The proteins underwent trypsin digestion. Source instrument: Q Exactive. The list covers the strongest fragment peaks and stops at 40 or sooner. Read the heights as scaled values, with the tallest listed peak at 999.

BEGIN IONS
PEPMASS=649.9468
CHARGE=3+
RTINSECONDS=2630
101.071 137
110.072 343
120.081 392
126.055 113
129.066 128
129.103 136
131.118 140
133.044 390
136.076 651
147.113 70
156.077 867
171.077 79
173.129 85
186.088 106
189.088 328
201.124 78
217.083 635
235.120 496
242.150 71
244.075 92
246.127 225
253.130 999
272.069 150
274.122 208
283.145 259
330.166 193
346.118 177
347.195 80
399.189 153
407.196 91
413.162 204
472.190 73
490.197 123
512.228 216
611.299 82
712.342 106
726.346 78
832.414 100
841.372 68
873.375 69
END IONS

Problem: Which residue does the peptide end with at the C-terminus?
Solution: Histidine, symbol H.

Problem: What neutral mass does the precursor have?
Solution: With 1.00728 as the proton mass, (m/z − 1.00728) × 3 = 1946.819 Da.

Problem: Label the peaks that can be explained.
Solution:
101.071: imm. Q
110.072: imm. H
133.044: imm. C(cam)
156.077: y1
173.129: internal TV-CO
186.088: internal GQ
189.088: a2
201.124: internal TV
217.083: b2
235.120: y2-H2O
242.150: internal IQ
246.127: internal LC(+57.02)-CO
253.130: y2
274.122: internal LC(+57.02)
330.166: b3
346.118: internal QC(+57.02)G
413.162: y3
472.190: b4-H2O
490.197: b4
512.228: y4
611.299: y5
712.342: y6

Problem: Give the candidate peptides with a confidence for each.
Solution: SELC(+57.02)IQC(+57.02)GQC(+57.02)TVVC(+57.02)PH
Confidence: 0.99

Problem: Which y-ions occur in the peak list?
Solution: y1, y2, y3, y4, y5 and y6.

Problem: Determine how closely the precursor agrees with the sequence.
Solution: We calculate m/z 649.9442, so the error is +4.0 ppm.

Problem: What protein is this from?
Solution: Pyruvate:ferredoxin (Flavodoxin) oxidoreductase (HMPREF9195_00206, A0AA87NRN2, Treponema medium), residues 693 to 708.